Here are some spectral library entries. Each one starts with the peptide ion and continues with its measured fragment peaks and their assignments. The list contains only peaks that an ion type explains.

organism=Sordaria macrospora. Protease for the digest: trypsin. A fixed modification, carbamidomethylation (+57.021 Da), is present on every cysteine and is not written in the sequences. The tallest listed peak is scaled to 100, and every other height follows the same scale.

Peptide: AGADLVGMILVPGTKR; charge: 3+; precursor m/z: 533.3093
558.336=100 <y(5)>
770.487=41 <y(7)>
1071.635=28 <y(10)>
657.404=26 <y(6)>
883.572=18 <y(8)>
129.066=16 <b(2)>
302.153=9 <int. GMI>
155.082=9 <int. PG>
315.130=9 <b(4)>
175.119=8 <y(1)>
244.092=8 <int. GAD>
415.238=7 <int. GMIL>
541.314=7 <y(5)-17>
400.217=7 <a(5)>
461.284=6 <y(4)>
200.102=6 <b(3)>
828.422=6 <b(9)>
229.118=5 <int. DL>
279.671=5 <y(5)^2>
288.139=5 <int. VGM>
357.176=4 <int. GADL>
428.213=4 <b(5)>
201.123=4 <int. DL-28>
715.341=4 <b(8)>
300.155=4 <int. ADL>
227.174=4 <int. IL>
1014.609=3 <y(9)>
810.420=3 <b(9)-18>
199.181=3 <int. IL-28>
Chance of being right: 0.99

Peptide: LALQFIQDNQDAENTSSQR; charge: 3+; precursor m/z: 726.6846
692.333=100 <y(6)>
821.374=77 <y(7)>
1007.439=72 <y(9)>
892.412=69 <y(8)>
477.241=54 <y(4)>
578.289=47 <y(5)>
573.341=39 <b(5)>
242.150=35 <int. LQ>
185.128=33 <b(2)>
675.303=24 <y(6)-17>
390.212=23 <y(3)>
389.219=20 <int. LQF>
426.270=20 <b(4)>
686.424=19 <b(6)>
875.387=18 <y(8)-17>
460.259=18 <int. ALQF>
803.357=17 <y(14)^2>
175.119=15 <y(1)>
313.187=15 <int. ALQ>
989.423=15 <y(9)-18>
556.312=15 <b(5)-17>
298.212=15 <b(3)>
358.135=15 <int. QDN>
1135.490=13 <y(10)>
545.343=12 <a(5)>
244.092=11 <int. QD>
874.399=9 <y(8)-18>
674.320=9 <y(6)-18>
Chance of being right: 0.99

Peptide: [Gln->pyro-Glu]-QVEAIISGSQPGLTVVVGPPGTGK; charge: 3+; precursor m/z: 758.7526
411.187=100 <b(4)>
613.331=66 <y(7)>
556.309=43 <y(6)>
340.150=41 <b(3)>
524.271=41 <b(5)>
1278.740=37 <y(14)>
811.471=33 <y(9)>
712.401=30 <y(8)>
201.087=17 <int. EA>
211.108=12 <b(2)>
637.351=11 <b(6)>
496.276=10 <a(5)>
910.532=8 <y(10)>
459.257=8 <y(5)>
351.202=6 <int. VGPP>
383.194=6 <a(4)>
183.113=5 <a(2)>
201.124=5 <int. IS>
268.166=4 <int. PGL>
Chance of being right: 0.99

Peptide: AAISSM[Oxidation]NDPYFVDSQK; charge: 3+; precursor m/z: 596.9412
723.364=100 <y(6)>
983.475=84 <y(8)>
576.297=68 <y(5)>
477.230=56 <y(4)>
136.076=48 <immonium Y>
362.204=34 <y(3)>
233.128=29 <int. PY-28>
886.423=26 <y(7)>
143.081=22 <b(2)>
464.142=16 <int. SM[Oxidation]ND>
806.327=14 <b(8)>
147.112=14 <y(1)>
261.122=13 <int. PY>
377.112=13 <int. M[Oxidation]ND>
256.165=8 <b(3)>
235.074=7 <int. SM[Oxidation]>
1213.529=6 <b(11)>
408.188=6 <int. PYF>
201.123=6 <int. IS>
130.086=6 <y(1)-17>
Chance of being right: 0.99